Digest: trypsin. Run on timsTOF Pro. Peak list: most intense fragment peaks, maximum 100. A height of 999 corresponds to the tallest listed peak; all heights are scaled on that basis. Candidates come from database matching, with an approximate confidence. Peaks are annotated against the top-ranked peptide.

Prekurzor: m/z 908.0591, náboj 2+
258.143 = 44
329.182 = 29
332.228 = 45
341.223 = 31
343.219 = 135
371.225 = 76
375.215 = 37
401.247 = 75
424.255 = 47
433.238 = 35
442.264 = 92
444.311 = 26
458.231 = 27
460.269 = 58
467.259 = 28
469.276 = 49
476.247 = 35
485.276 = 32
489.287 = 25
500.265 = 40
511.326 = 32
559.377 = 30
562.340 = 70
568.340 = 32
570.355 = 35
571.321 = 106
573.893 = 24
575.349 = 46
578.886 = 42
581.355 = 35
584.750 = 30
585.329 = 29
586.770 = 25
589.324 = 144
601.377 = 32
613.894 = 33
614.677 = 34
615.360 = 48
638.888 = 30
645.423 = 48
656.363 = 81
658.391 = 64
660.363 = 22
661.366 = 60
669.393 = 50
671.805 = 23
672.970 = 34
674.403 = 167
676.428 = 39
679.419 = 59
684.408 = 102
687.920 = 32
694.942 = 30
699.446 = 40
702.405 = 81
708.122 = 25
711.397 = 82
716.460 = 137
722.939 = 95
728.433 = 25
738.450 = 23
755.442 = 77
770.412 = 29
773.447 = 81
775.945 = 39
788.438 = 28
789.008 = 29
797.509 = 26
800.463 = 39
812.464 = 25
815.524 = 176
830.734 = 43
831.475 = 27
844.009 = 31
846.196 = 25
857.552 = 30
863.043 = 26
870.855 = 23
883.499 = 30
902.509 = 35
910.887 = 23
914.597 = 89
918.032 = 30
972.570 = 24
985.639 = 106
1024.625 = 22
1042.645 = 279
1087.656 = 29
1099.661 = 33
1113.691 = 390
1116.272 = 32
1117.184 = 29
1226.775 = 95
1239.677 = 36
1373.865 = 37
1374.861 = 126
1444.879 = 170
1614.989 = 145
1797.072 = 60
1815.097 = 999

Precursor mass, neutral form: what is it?
A neutral mass of 1814.104 Da follows from (m/z − 1.00728) × 2.

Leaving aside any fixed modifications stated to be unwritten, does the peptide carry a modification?
No modifications to list.

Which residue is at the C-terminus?
K, that is, lysine.

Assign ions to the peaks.
b3+ = 258.143; y3+ = 332.228; b4+ = 371.225; b5-H2O+ = 424.255; b5+ = 442.264; b6-H2O+ = 571.321; b6+ = 589.324; y13++ = 613.894; y6+ = 645.423; b7-H2O+ = 684.408; y7-NH3+ = 699.446; b7+ = 702.405; y7+ = 716.460; y15++ = 722.939; b8-H2O+ = 755.442; b8+ = 773.447; y8-H2O+ = 797.509; b9-H2O+ = 812.464; y8+ = 815.524; b10-H2O+ = 883.499; y9+ = 914.597; y10+ = 985.639; y11-H2O+ = 1024.625; y11+ = 1042.645; b12+ = 1099.661; y12+ = 1113.691; y13+ = 1226.775; b14-H2O+ = 1239.677; y14+ = 1373.865; y15+ = 1444.879; y17+ = 1614.989; prec+ = 1815.097

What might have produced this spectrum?
TVGIAFLAGAVVASLLGKK (near certain)